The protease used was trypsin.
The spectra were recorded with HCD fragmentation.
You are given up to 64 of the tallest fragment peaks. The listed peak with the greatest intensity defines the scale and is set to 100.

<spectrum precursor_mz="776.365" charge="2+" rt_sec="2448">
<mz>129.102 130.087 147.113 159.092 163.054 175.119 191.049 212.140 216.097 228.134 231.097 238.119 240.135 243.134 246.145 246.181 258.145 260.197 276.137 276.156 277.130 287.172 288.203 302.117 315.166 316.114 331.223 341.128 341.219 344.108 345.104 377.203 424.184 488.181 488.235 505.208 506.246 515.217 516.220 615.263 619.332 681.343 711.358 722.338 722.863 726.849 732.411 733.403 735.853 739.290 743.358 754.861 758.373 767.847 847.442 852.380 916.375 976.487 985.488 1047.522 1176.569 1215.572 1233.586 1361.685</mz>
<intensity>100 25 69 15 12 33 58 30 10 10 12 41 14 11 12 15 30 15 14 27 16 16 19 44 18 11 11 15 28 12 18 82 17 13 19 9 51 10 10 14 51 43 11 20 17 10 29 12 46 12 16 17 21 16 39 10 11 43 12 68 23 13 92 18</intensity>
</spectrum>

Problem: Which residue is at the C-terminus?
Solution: Lysine (K).

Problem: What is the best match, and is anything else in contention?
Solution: (carb)-M(ox)KGEAEDILETEK (prob. 99%)

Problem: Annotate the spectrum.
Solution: y1-H2O at 129.102; y1-NH3 at 130.087; y1 at 147.113; a1 at 163.054; b1 at 191.049; ET internal at 231.097; LE internal at 243.134; y2-H2O at 258.145; y2 at 276.156; b2-NH3 at 302.117; KGE internal at 315.166; AED internal at 316.114; y3 at 377.203; b4-NH3 at 488.181; y4-H2O at 488.235; b4 at 505.208; y4 at 506.246; y5 at 619.332; y12^2 at 681.343; y6 at 732.411; prec-NH3^2 at 767.847; y7 at 847.442; b8-NH3 at 916.375; y8 at 976.487; y9 at 1047.522; y10 at 1176.569; y11-H2O at 1215.572; y11 at 1233.586; y12 at 1361.685

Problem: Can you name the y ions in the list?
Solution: y1, y2, y3, y4, y5, y6, y7, y8, y9, y10, y11 and y12.

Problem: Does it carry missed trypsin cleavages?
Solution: 1, C-terminal to K2.

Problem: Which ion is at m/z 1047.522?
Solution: Ion: y9. m/z: 1047.522. Corresponds to the last 9 residues (AEDILETEK), charge 1+.